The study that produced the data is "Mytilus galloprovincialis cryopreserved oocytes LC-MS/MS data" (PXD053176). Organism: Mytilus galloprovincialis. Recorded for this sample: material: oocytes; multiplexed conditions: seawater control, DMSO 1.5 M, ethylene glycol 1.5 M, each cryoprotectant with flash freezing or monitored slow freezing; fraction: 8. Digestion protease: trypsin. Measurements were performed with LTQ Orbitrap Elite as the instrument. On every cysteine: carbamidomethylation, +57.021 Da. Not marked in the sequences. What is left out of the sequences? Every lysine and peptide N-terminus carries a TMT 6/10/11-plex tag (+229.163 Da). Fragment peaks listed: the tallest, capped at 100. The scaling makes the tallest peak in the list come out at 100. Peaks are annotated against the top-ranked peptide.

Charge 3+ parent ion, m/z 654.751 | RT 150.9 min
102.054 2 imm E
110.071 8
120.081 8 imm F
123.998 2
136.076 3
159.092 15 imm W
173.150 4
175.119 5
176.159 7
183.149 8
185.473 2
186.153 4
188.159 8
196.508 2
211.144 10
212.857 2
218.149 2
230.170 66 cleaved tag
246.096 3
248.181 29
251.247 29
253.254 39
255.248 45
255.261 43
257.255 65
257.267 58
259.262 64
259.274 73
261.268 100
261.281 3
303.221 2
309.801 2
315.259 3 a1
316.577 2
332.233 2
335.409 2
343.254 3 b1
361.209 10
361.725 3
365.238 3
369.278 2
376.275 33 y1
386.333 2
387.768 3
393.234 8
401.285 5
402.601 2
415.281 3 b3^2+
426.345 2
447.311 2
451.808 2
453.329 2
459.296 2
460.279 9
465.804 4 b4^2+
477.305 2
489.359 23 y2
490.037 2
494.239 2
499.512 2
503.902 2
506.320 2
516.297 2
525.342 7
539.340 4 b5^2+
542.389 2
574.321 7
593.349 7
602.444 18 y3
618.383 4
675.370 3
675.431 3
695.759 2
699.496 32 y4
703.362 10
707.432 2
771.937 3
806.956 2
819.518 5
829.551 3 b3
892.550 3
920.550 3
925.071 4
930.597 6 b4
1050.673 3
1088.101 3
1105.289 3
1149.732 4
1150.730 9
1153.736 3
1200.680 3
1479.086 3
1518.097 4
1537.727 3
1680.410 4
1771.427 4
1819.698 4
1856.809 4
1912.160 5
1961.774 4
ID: IKETFWPILK [0.90]
Modified residues: only the fixed ones | Chemical formula: C88[13C]12H159N16[15N]3O20 | Explained intensity: 21% | Backbone bonds with an ion: 8 of 9 | Observed mass: 1961.231 Da